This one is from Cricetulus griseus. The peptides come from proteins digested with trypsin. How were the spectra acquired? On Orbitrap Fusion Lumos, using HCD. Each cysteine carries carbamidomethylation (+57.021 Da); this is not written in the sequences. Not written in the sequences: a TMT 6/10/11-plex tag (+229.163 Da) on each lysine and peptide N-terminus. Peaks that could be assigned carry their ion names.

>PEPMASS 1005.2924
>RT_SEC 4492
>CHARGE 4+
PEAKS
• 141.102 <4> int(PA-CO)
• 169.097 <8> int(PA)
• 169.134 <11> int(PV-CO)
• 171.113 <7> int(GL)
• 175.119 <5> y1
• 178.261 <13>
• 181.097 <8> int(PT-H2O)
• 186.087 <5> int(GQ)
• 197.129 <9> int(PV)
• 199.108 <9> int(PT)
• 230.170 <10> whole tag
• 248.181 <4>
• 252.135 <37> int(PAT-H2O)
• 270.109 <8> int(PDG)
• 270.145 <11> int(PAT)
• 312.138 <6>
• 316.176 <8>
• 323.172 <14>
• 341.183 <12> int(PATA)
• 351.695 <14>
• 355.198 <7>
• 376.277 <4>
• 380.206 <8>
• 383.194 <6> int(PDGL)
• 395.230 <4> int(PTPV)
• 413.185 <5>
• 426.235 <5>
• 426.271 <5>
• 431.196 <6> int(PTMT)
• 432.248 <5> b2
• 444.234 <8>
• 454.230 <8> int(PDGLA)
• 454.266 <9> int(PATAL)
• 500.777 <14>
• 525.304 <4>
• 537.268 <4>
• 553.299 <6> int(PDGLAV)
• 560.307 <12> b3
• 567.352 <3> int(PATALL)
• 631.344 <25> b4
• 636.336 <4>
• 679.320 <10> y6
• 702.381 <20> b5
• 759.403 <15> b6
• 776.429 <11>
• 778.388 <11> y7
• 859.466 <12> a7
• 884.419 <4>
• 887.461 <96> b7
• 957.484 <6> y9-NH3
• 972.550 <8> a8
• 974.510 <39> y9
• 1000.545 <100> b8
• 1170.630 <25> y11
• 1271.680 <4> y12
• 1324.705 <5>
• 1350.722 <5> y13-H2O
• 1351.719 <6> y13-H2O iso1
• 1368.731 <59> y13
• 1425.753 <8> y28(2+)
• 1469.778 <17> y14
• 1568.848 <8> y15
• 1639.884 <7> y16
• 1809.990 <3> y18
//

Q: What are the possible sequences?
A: AMQAAGQIPATALLPTMTPDGLAVTPTPVPVVGSQMTR [99%]

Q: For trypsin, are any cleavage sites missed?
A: Missed cleavages: none.